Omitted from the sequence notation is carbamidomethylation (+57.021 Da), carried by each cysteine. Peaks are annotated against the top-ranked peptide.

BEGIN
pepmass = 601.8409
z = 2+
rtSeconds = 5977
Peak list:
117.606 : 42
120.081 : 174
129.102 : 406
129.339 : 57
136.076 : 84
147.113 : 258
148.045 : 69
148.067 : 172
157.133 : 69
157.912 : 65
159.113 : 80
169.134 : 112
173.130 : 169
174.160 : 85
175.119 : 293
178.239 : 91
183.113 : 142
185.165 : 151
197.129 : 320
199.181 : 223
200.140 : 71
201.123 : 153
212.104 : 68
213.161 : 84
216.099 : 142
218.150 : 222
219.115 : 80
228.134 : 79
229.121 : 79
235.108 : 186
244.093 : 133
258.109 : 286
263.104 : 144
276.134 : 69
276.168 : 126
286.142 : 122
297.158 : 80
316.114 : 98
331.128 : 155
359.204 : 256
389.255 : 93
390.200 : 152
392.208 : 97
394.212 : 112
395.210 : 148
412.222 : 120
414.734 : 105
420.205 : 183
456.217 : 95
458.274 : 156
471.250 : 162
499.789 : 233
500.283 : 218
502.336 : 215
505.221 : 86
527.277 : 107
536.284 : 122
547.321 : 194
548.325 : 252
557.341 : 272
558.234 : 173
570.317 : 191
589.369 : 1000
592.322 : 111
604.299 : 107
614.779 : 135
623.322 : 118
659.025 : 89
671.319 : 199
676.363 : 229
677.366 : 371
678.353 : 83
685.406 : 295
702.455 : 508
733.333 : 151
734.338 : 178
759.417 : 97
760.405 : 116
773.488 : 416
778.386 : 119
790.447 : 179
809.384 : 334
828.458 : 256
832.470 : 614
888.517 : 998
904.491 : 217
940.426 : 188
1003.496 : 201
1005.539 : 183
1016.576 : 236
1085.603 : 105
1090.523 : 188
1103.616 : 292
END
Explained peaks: 175.119 y1 | 276.168 y2 | 389.255 y3 | 502.336 y4 | 589.369 y5 | 702.455 y6 | 773.488 y7 | 888.517 y8 | 1016.576 y9 | 1103.616 y10 | 499.789 y9-H2O(2+) | 500.283 y9-NH3(2+) | 1085.603 y10-H2O | 297.158 b3-H2O | 159.113 a2 | 331.128 internal SQD
Suggested sequence: VSQDAISILTR
Confidence: 0.99
Modified residues: none | Chemical formula: C51H91N15O18 | Theoretical neutral mass: 1201.6667 Da | Intensity explained: 29% | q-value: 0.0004 | Protein's organism: Caenorhabditis elegans | Residues the ladder does not order: none

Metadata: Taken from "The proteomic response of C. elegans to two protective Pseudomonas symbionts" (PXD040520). organism=Caenorhabditis elegans. Sample details: material: whole body; genotype: wild type; treatment: Escherichia coli OP50 (control); time: 12 h post L4 (young adult); medium: peptone-free medium plates. The digesting enzyme was trypsin. Mass spectrometer: Orbitrap Fusion Lumos. Fragmentation method: HCD.